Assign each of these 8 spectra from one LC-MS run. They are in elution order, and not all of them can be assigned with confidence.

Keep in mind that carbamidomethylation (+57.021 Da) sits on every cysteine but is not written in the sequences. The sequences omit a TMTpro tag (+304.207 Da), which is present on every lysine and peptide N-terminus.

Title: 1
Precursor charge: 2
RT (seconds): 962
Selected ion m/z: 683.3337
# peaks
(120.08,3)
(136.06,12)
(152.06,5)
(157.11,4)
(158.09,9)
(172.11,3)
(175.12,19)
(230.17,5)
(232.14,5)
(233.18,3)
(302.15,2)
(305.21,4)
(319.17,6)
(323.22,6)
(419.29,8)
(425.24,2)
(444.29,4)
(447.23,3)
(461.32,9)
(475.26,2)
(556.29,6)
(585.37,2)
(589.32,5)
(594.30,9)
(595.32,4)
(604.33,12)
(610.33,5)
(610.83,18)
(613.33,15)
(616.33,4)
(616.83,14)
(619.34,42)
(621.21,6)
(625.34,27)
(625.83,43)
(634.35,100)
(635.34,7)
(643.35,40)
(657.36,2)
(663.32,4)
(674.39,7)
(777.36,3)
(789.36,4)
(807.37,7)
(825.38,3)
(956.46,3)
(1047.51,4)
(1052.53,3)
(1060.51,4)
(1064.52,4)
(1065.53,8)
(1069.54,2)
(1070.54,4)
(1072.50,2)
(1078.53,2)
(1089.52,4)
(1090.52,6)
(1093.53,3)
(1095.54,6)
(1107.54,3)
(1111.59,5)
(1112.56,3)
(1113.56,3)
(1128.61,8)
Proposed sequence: RGSS[+79.9663]FQSGR
ID confidence: fairly confident
Close rivals: RGS[+79.9663]SFQSGR - doubtful
These differ only in where the modification sits.
Modifications: phosphorylation on S4 | Molecular formula: C47[13C]7H90N17[15N]2O20P | Calculated monoisotopic mass: 1364.6523 Da | Precursor error: +0.4 ppm | Matched intensity: 33% | Backbone bonds with an ion: 6 of 8 | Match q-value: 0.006 | Residues the ladder does not order: G2-S4
Fragment assignments for the first candidate: immonium F at 120.08; y1-H2O at 157.11; y1-NH3 at 158.09; y1 at 175.12; y2 at 232.14; y3-NH3 at 302.15; tag ion at 305.21; y3 at 319.17; y4 at 447.23; b1 at 461.32; b6-H3PO4++ at 475.26; y5 at 594.30; parent-H3PO4++ at 634.35; y6-H3PO4 at 663.32; b4-H3PO4 at 674.39; y8-H3PO4 at 807.37

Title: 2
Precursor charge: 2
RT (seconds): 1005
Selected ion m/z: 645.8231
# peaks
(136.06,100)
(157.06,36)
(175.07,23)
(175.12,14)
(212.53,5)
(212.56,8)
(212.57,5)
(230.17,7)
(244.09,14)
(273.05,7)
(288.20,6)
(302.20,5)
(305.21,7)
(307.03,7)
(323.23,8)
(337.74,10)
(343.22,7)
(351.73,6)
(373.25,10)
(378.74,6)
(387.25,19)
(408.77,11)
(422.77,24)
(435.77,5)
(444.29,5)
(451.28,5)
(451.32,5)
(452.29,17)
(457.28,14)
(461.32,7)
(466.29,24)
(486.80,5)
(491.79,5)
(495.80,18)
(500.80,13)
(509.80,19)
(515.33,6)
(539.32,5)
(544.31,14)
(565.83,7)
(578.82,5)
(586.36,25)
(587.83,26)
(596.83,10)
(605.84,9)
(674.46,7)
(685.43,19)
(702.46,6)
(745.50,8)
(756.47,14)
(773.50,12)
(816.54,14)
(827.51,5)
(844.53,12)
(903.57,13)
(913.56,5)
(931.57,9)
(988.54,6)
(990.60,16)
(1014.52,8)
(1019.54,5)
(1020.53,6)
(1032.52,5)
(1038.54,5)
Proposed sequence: RAAVAASSS[+79.9663]S
ID confidence: confident
Modifications: phosphorylation on S9 | Molecular formula: C43[13C]7H89N14[15N]2O21P | Calculated monoisotopic mass: 1289.6301 Da | Precursor error: +1.2 ppm | Matched intensity: 45% | Backbone bonds with an ion: 6 of 9 | Residues the ladder does not order: A2-V4, S9-S10
Fragment assignments: y2-H3PO4 at 175.07; y2 at 273.05; tag ion at 305.21; b5-NH3++ at 378.74; b5++ at 387.25; b6++ at 422.77; b7-H2O++ at 457.28; b1 at 461.32; b7++ at 466.29; b8-H2O++ at 500.80; b8++ at 509.80; b2-NH3 at 515.33; b9-H3PO4++ at 544.31; b3-NH3 at 586.36; parent-H3PO4++ at 596.83; a4 at 674.46; b4-NH3 at 685.43; b4 at 702.46; a5 at 745.50; b5-NH3 at 756.47; b5 at 773.50; a6 at 816.54; b6-NH3 at 827.51; b6 at 844.53; a7 at 903.57; b7-H2O at 913.56; b7 at 931.57

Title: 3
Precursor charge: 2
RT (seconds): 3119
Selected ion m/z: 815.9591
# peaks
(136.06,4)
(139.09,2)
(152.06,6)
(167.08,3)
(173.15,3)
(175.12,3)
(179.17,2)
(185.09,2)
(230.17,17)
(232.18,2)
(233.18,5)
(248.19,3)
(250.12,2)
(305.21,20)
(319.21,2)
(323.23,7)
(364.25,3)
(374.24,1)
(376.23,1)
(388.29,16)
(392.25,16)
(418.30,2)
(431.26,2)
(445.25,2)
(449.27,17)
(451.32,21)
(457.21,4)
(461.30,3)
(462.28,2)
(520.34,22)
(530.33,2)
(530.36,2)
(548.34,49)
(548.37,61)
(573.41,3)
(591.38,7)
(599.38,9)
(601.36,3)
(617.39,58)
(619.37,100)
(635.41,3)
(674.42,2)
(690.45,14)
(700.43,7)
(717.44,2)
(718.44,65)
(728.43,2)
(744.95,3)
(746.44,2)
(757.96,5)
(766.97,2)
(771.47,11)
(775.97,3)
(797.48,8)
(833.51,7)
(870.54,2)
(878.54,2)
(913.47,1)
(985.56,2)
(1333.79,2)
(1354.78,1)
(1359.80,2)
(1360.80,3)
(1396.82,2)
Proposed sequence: SGVAVPTS[+79.9663]PK
ID confidence: tentative
Close rivals: SGVAVPT[+79.9663]SPK - tentative
These differ only in where the modification sits.
Fragment assignments for the first candidate: tag ion at 305.21; a1 at 364.25; b1 at 392.25; b2-H2O at 431.26; b2 at 449.27; y1 at 451.32; a3 at 520.34; b3-H2O at 530.33; y2-H2O at 530.36; b3 at 548.34; y2 at 548.37; a4 at 591.38; b4-H2O at 601.36; y3-H3PO4 at 617.39; b4 at 619.37; a5 at 690.45; b5-H2O at 700.43; b5 at 718.44; parent-H3PO4++ at 766.97; b6-H2O at 797.48; y5 at 913.47; b8-H3PO4 at 985.56

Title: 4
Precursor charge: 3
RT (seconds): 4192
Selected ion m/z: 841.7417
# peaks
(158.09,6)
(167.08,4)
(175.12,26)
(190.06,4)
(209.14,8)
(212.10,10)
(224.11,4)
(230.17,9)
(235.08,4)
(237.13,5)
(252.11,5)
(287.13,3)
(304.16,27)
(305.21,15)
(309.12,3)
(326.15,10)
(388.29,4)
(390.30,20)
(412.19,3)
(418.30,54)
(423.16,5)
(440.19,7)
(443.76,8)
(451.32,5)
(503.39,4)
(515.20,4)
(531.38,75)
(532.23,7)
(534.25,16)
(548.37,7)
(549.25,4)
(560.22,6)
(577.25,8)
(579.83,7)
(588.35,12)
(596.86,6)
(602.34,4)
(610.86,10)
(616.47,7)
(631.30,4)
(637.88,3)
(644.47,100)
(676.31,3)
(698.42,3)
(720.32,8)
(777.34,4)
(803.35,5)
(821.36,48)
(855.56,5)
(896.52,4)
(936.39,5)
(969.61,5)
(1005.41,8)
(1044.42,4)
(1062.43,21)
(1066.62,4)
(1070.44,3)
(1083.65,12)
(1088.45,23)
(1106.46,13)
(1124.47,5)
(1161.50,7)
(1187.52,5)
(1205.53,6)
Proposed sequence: ILLPNNNHVTS[+79.9663]DTGETEER
ID confidence: fairly confident
Close rivals: ILLPNNNHVT[+79.9663]SDTGETEER - doubtful
These differ only in where the modification sits.
Modifications: phosphorylation on S11 | Molecular formula: C96[13C]7H169N28[15N]2O41P | Calculated monoisotopic mass: 2522.1975 Da | Precursor error: +2.3 ppm | Matched intensity: 74% | Backbone bonds with an ion: 13 of 18 | Residues the ladder does not order: P4-N5, V9-S11, G14-E15, T16-E17
Fragment assignments for the first candidate: y1-NH3 at 158.09; y1 at 175.12; internal HV-CO at 209.14; internal PN at 212.10; internal NH-CO at 224.11; internal HV at 237.13; internal NH at 252.11; y2-NH3 at 287.13; y2 at 304.16; tag ion at 305.21; internal PNN at 326.15; a1 at 390.30; b1 at 418.30; internal PNNN at 440.19; a2 at 503.39; b2 at 531.38; y4 at 534.25; internal PNNNH at 577.25; b8-NH3++ at 602.34; b8++ at 610.86; a3 at 616.47; b3 at 644.47; internal PNNNHV at 676.31; y6 at 720.32; y7-H2O at 803.35; y7 at 821.36; b5 at 855.56; y8 at 936.39; b6 at 969.61; y9-H3PO4 at 1005.41; b7-NH3 at 1066.62; b7 at 1083.65; y10-H3PO4 at 1106.46; y11-H3PO4 at 1205.53

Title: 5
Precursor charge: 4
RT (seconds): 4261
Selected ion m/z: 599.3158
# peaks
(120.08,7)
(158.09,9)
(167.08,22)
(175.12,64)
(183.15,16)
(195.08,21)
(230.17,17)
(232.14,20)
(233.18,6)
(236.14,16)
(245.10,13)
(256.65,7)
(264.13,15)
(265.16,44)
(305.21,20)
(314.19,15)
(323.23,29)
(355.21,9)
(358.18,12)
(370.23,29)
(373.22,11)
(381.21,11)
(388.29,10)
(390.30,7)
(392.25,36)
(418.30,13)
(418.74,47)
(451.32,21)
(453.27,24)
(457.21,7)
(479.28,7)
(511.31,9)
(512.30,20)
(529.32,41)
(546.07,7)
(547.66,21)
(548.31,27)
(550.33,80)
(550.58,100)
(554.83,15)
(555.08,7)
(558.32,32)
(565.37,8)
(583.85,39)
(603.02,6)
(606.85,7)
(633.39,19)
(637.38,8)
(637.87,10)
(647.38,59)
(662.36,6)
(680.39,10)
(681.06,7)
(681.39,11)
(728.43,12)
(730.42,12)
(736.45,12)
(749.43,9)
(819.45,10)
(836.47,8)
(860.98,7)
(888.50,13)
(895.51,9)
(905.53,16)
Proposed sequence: SPS[+79.9663]PLRGNVVPS[+79.9663]PLPTRR
ID confidence: fairly confident
Modifications: phosphorylation on S3 and phosphorylation on S12 | Molecular formula: C92[13C]7H171N29[15N]2O33P2 | Calculated monoisotopic mass: 2393.2306 Da | Precursor error: +1.4 ppm | Matched intensity: 39% | Backbone bonds with an ion: 4 of 17 | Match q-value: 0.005 | Residues the ladder does not order: P2-S12, P13-L14, P15-R17
Fragment assignments: y1-NH3 at 158.09; y1 at 175.12; y4-NH3++ at 256.65; y4++ at 265.16; tag ion at 305.21; y2-NH3 at 314.19; internal PTR at 355.21; y6++ at 370.23; b1 at 392.25; y8-H3PO4++ at 453.27; y4-H2O at 511.31; y4-NH3 at 512.30; y4 at 529.32; b8-H3PO4++ at 548.31; b3-H3PO4 at 558.32; internal PLRGNV at 637.38; y12-H3PO4++ at 637.87; b10-H3PO4++ at 647.38; y8-H3PO4 at 905.53

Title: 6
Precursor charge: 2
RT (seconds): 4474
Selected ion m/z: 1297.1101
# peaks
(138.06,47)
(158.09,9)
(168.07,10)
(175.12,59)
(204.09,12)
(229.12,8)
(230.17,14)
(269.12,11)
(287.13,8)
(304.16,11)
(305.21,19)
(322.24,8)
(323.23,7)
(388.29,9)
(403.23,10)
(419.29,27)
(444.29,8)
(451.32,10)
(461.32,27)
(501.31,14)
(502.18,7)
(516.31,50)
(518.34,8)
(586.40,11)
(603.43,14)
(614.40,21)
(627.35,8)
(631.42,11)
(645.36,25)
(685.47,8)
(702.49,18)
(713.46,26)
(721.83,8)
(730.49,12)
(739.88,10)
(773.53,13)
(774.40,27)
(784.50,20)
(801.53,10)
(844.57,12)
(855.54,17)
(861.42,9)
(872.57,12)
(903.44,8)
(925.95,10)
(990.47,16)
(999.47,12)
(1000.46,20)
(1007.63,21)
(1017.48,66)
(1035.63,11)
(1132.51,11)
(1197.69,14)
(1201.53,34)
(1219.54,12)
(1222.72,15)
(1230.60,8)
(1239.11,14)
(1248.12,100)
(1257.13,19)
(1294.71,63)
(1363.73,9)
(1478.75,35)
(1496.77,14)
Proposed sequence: RGLVAAYSGDS[+79.9663]DNEEELVER
ID confidence: confident
Modifications: phosphorylation on S11 | Molecular formula: C99[13C]7H171N28[15N]2O43P | Calculated monoisotopic mass: 2592.2029 Da | Precursor error: +1.0 ppm | Matched intensity: 76% | Backbone bonds with an ion: 17 of 19 | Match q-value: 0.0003 | Residues the ladder does not order: S8-D10
Fragment assignments: y1-NH3 at 158.09; y1 at 175.12; internal VE at 229.12; y2-NH3 at 287.13; y2 at 304.16; tag ion at 305.21; y3 at 403.23; b1 at 461.32; b2-NH3 at 501.31; internal NEEE at 502.18; y4 at 516.31; b2 at 518.34; a3 at 603.43; b3-NH3 at 614.40; y5-H2O at 627.35; b3 at 631.42; y5 at 645.36; a4 at 702.49; b4-NH3 at 713.46; b4 at 730.49; b12-H3PO4++ at 739.88; a5 at 773.53; y6 at 774.40; b5-NH3 at 784.50; b5 at 801.53; a6 at 844.57; b6-NH3 at 855.54; b14-H3PO4++ at 861.42; b6 at 872.57; y7 at 903.44; b15-H3PO4++ at 925.95; b16-H3PO4++ at 990.47; y8-H2O at 999.47; y8-NH3 at 1000.46; a7 at 1007.63; y8 at 1017.48; b7 at 1035.63; y9 at 1132.51; y10-H3PO4 at 1201.53; parent-H3PO4++ at 1248.12; b10 at 1294.71; b11-H3PO4 at 1363.73; b12-H3PO4 at 1478.75

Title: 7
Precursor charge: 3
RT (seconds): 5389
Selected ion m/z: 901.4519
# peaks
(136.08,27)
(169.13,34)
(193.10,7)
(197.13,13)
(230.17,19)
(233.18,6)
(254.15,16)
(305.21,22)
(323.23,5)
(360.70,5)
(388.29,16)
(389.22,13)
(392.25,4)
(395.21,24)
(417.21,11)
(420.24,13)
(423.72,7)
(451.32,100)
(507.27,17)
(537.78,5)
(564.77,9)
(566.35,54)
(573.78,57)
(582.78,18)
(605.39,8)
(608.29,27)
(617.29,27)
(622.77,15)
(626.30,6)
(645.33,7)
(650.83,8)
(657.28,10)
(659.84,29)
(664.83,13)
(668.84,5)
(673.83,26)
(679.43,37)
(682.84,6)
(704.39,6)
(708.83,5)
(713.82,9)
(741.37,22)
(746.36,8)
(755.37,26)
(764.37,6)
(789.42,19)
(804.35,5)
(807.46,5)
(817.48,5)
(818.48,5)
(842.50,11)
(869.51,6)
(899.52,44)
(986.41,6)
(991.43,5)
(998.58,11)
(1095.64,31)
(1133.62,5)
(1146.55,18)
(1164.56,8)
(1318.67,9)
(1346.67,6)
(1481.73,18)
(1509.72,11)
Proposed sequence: SDRGS[+79.9663]GQGDSLYPVGYLDK
ID confidence: confident
Modifications: phosphorylation on S5 | Molecular formula: C102[13C]14H183N26[15N]4O41P | Calculated monoisotopic mass: 2701.3246 Da | Precursor error: +3.4 ppm | Matched intensity: 68% | Backbone bonds with an ion: 11 of 18 | Residues the ladder does not order: R3-G4, S5-D9, S10-Y12
Fragment assignments: immonium Y at 136.08; internal PV-CO at 169.13; internal PV at 197.13; internal PVG at 254.15; tag ion at 305.21; b4++ at 360.70; b1 at 392.25; b5-H3PO4++ at 395.21; internal YPVG at 417.21; b6-H3PO4++ at 423.72; y1 at 451.32; b2 at 507.27; y2 at 566.35; b9-H3PO4++ at 573.78; b10-H3PO4++ at 617.29; b9++ at 622.77; internal PVGYLD at 645.33; b10-H2O++ at 657.28; b11-H3PO4++ at 673.83; y3 at 679.43; b11-H2O++ at 713.82; b12-H3PO4++ at 755.37; b5-H3PO4 at 789.42; b12++ at 804.35; y4 at 842.50; y5 at 899.52; y6 at 998.58; y7 at 1095.64; b9-H3PO4 at 1146.55; b11-H3PO4 at 1346.67; b12-H3PO4 at 1509.72

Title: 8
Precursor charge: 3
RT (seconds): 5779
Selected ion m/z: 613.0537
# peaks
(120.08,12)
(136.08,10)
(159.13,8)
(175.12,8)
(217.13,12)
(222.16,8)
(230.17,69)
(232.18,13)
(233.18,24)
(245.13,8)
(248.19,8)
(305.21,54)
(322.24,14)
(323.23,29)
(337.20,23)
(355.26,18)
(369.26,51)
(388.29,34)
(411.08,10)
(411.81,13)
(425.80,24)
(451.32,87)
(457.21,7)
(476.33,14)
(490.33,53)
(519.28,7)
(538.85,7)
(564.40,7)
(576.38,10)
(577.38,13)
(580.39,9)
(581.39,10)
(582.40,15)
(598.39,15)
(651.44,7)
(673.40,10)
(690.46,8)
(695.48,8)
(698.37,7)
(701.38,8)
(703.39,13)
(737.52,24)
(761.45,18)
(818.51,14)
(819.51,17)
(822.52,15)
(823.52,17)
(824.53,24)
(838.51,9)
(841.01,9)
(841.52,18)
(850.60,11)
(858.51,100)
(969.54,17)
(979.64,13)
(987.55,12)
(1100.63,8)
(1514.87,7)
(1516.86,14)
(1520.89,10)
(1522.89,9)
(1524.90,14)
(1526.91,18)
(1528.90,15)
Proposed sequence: KIEPFYK
ID confidence: fairly confident
Modifications: only the fixed ones | Molecular formula: C70[13C]21H144N12[15N]6O20 | Calculated monoisotopic mass: 1836.1331 Da | Precursor error: +3.4 ppm | Matched intensity: 43% | Backbone bonds with an ion: 5 of 6 | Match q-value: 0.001 | Residues the ladder does not order: F5-Y6
Fragment assignments: immonium F at 120.08; immonium Y at 136.08; tag ion at 305.21; b1++ at 369.26; b2++ at 425.80; y1 at 451.32; b3++ at 490.33; b4++ at 538.85; b1 at 737.52; y3 at 761.45; b2 at 850.60; y4 at 858.51; y5-H2O at 969.54; b3 at 979.64; y5 at 987.55; y6 at 1100.63

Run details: Taxon: Mus musculus. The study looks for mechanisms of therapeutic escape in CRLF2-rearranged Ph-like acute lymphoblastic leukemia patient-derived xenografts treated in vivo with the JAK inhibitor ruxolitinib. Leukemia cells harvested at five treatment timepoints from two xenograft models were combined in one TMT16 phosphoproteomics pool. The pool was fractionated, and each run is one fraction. Cells were lysed, digested, desalted and labelled with TMT16, then pooled. The pool was separated by high-pH HPLC into 40 fractions concatenated to 20. Phosphopeptides were enriched with TiO2 and analysed on a Q Exactive HF. Sample conditions: run type: fraction series; material: leukemia cells from xenograft; health: CRLF2-rearranged Ph-like B-cell acute lymphoblastic leukemia; treatment: ruxolitinib in vivo; extract: TiO2 phosphopeptide enrichment; mixed channels: ruxolitinib 0, 3, 7, 28, 56 days in two xenograft models; fraction: 20. The digest was prepared with trypsin. Acquisition details: instrument Q Exactive HF, fragmentation HCD.